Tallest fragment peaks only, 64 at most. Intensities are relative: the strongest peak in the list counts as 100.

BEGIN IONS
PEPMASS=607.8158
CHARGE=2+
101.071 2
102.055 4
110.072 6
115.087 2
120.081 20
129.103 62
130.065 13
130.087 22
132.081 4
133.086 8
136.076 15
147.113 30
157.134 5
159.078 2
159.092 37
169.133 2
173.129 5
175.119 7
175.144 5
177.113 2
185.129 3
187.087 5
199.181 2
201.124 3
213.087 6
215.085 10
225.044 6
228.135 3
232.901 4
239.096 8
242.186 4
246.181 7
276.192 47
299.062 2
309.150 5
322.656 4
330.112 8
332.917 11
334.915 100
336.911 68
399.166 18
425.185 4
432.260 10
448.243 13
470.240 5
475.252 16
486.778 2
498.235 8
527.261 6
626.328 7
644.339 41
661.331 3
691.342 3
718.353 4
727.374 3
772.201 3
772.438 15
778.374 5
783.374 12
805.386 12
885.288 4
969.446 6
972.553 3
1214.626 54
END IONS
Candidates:
* C[+39.9949]VSLKPDWVK (0.75)
Ions assigned: y1-H2O = 129.103, precursor = 1214.626, y5 = 644.339, imm. W = 159.092, y1 = 147.113, y1-NH3 = 130.087, int(PDW) = 399.166, y6 = 772.438, b7 = 783.374, y3 = 432.260, a2 = 215.085, b3 = 330.112, int(PDWV) = 498.235, y5-H2O = 626.328, y2 = 246.181, int(KPDW) = 527.261, b8 = 969.446, b4-H2O = 425.185, y8 = 972.553, y8(2+) = 486.778

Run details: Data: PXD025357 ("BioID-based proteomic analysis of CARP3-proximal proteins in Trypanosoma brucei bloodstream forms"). The sample analysed here came from Trypanosoma brucei. Sample details: material: cells; time: bloodstream form. Peptides were produced with trypsin as the protease. The spectra were recorded on Q Exactive. Fragment m/z values are singly charged equivalents where a charge could be assigned, and as recorded otherwise.